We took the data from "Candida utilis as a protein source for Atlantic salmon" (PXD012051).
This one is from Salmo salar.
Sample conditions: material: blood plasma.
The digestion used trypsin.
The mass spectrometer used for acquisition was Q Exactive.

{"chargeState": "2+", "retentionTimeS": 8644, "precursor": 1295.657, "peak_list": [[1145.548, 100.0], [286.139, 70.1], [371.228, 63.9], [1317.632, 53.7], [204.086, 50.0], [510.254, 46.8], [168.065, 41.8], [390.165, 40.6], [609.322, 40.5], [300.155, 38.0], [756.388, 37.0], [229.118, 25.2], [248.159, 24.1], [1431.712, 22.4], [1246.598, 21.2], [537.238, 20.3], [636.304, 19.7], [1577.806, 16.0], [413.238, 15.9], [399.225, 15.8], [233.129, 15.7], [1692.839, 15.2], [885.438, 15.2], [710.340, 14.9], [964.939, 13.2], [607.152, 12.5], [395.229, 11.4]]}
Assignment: VEGIISNSVNFIATPYEFVFDTK
Posterior probability: 99%
Explained intensity: 75%
From protein: Apolipoprotein B-100 (LOC106571178, A0A1S3M854)
Residues: 2531-2553
Taxon: Salmo salar
Measured neutral mass: 2589.299 Da
Ion assignments:
248.16 y2 +TK
510.25 y4 +FD
609.32 y5 +V
756.39 y6 +F
885.44 y7 +E
1145.55 y9 +PY
1246.60 y10 +T
1317.63 y11 +A
1577.81 y13 +FI
229.12 b2 +VE
286.14 b3 +G
399.23 b4 +I
371.23 a4
300.16 internal EGI
390.17 internal PYE
413.24 internal EGII
636.30 internal PYEFV